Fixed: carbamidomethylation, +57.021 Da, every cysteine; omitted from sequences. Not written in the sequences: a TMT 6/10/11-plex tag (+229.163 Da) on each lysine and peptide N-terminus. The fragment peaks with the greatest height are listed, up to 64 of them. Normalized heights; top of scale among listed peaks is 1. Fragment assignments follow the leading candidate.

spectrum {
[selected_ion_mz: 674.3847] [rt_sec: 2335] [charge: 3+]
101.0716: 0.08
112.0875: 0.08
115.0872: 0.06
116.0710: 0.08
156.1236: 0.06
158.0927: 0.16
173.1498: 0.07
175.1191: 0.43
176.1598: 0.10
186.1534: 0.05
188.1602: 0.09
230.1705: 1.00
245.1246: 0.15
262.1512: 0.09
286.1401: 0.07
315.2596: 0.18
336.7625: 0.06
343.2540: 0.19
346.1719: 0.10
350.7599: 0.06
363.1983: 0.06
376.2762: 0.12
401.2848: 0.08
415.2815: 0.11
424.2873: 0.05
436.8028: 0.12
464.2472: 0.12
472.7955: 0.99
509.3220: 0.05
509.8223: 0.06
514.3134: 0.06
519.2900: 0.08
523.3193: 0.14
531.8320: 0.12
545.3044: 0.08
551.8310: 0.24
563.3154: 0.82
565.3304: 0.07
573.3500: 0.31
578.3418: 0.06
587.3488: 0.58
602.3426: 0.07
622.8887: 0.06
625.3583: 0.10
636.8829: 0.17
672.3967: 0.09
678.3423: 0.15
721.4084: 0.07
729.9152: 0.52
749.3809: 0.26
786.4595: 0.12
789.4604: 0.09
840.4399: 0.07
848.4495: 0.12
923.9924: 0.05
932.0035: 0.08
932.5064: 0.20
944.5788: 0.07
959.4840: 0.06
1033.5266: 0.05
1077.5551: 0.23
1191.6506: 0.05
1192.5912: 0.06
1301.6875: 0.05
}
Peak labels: y1 +R 175.1191, y2 +S 262.1512, y3 +T 363.1983, y4 +T 464.2472, y5 +V 563.3154, y6 +D 678.3423, y7 +A 749.3809, y8 +V 848.4495, y10 +TQ 1077.5551, y11 +D 1192.5912, b1 +L 343.2540, b2++ +K 350.7599, b3++ +E 415.2815, b4 +D 944.5788, b4++ 472.7955, b5++ +T 523.3193, b6++ +Q 587.3488, b7++ +V 636.8829, b8++ +A 672.3967, b9++ +D 729.9152, y1-NH3 158.0927, y2-NH3 245.1246, y3-NH3 346.1719, y5-H2O 545.3044, y9-NH3 959.4840, b5-H2O++ 514.3134, b6-H2O++ 578.3418, b9-NH3++ 721.4084, a1 315.2596, int(VAD) 286.1401, Q immonium 101.0716, R-NH3 immonium 112.0875, intact tag 230.1705
Candidate: LKEDTQVADVTTSR, probability 0.99
Modifications: only the fixed ones | Formula: C80[13C]8H151N21[15N]2O30 | Precursor mass error: +5.8 ppm | Intensity explained: 72% | Backbone bonds with an ion: 13 of 13 | Source protein: Fatty acid synthase (Fasn, P19096) | Residues: 1070-1083 | Observed mass: 2020.132 Da

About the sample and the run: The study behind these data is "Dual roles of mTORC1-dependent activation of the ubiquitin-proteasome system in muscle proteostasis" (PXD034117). In terms of species, the sample is from Mus musculus. Sample conditions: material: skeletal muscle. Digestion of the proteins employed trypsin. The data come from Q Exactive HF.